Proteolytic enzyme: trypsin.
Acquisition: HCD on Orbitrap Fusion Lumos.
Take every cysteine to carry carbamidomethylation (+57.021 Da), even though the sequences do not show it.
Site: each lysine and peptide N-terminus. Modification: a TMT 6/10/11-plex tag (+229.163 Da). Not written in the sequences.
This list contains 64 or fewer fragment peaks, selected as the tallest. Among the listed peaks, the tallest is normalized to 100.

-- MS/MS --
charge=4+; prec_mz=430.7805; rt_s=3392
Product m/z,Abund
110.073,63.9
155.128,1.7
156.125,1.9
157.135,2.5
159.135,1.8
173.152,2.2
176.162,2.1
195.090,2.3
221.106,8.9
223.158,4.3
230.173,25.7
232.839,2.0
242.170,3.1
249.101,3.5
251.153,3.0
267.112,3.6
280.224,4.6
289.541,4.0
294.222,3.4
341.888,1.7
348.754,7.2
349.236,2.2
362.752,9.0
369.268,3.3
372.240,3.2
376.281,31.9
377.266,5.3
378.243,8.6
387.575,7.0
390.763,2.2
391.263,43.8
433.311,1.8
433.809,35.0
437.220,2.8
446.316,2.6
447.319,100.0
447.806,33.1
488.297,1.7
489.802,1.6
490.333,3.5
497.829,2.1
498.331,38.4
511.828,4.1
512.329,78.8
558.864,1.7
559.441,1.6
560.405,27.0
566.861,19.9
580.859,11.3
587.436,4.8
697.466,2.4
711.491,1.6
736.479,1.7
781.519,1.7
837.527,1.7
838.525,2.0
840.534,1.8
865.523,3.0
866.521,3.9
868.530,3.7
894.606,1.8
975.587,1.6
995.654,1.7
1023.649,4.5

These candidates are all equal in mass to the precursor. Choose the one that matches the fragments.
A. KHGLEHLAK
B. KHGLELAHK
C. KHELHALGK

Selected: A, KHGLEHLAK. Matching b and y ions: 18 for A, 14 for B and 5 for C.

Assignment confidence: 99%
Assignments: 110.073: imm. H, 195.090: HG internal, 223.158: HL-CO internal, 230.173: tag ion, 242.170: b2+++, 249.101: EH-H2O internal, 251.153: HL internal, 267.112: EH internal, 294.222: b1++, 341.888: b5+++, 349.236: y4++, 362.752: b2++, 376.281: y1, 387.575: b6+++, 391.263: b3++, 437.220: HGLE internal, 447.319: y2, 447.806: b4++, 489.802: y7-H2O++, 512.329: b5++, 559.441: a1, 560.405: y3, 580.859: b6++, 587.436: b1, 697.466: y4, 781.519: b3, 894.606: b4, 995.654: a5, 1023.649: b5